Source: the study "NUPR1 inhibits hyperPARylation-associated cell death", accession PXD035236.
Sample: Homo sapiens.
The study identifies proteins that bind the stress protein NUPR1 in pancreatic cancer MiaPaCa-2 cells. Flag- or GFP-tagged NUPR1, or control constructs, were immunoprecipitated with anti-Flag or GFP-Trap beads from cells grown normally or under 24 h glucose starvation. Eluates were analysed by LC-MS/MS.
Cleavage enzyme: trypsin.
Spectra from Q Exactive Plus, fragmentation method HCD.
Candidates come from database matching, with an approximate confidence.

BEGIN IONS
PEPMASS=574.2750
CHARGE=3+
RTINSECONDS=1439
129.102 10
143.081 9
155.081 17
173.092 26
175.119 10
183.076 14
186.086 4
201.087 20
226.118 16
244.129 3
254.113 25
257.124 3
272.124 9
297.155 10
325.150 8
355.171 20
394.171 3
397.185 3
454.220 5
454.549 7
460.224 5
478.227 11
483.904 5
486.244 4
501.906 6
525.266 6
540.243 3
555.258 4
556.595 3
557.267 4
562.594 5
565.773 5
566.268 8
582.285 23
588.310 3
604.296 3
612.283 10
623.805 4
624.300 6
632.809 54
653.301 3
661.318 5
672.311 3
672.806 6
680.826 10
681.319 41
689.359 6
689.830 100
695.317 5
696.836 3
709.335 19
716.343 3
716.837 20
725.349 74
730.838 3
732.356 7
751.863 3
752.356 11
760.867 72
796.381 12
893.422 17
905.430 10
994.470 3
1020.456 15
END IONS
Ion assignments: y1 +R = 175.119, y4 +GHE[+57.0215] = 555.258, y5 +G = 612.283, y6 +P = 709.335, y6++ = 355.171, y8 +PS = 893.422, y9++ +R = 525.266, y10++ +N = 582.285, y11++ +T = 632.809, y12++ +N = 689.830, y13++ +A = 725.349, y13+++ = 483.904, y14++ +A = 760.867, b2 +EA = 201.087, b3 +A = 272.124, b14++ = 680.826, y11-H2O++ = 623.805, y11-NH3++ = 624.300, y12-NH3++ = 681.319, y13-H2O++ = 716.343, y13-NH3++ = 716.837, y14-H2O++ = 751.863, y14-NH3++ = 752.356, b2-H2O = 183.076, b3-H2O = 254.113, b4-H2O = 325.150, b6-H2O = 540.243, b9-H2O++ = 454.220, b10-H2O = 994.470, b14-NH3++ = 672.311, a2 = 173.092, a3 = 244.129, int AA = 143.081, int PG = 155.081, int AN = 186.086, int AAN = 257.124, int NTNR = 486.244
Leading candidate: EAAANTNRPSPGGHE[+57.0215]R (prob. 50%) or EAAANTNRPSPGGH[+57.0215]ER (prob. 20%)
Precursor neutral mass: 1719.803 Da